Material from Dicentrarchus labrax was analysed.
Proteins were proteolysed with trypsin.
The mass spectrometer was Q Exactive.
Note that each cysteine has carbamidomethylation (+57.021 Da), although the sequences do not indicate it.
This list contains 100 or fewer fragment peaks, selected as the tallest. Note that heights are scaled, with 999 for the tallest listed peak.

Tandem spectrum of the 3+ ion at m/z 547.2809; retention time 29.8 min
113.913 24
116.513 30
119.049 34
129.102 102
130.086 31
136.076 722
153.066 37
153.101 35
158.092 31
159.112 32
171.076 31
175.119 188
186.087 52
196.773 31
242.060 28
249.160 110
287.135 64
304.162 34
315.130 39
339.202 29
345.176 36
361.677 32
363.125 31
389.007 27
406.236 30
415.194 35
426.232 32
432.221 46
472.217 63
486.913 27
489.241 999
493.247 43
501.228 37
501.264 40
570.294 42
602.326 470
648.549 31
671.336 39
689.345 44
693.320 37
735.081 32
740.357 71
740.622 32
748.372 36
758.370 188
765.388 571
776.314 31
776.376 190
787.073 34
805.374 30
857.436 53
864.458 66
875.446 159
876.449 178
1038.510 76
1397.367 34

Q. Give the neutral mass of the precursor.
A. Subtract 1.00728 from the m/z and multiply the result by 3: 1638.821 Da.

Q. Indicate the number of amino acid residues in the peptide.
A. The peptide is 15 residues long.

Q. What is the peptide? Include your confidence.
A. KEVSGSTSVYLGQER, probability 0.99

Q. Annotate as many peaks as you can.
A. 489.241 y_4, 136.076 immonium Y, 765.388 y_6, 602.326 y_5, 776.376 b_8, 758.370 b_8-H2O, 175.119 y_1, 876.449 b_9 M+1, 875.446 b_9, 1038.510 b_10, 864.458 y_7, 287.135 y_2-NH3, 472.217 y_4-NH3, 857.436 b_9-H2O, 186.087 int. GQ, 432.221 y_3, 689.345 b_7, 501.264 b_5, 671.336 b_7-H2O, 315.130 int. GQE, 345.176 b_7 2+, 415.194 y_3-NH3, 304.162 y_2, 426.232 b_4-H2O, 158.092 y_1-NH3, 339.202 b_3-H2O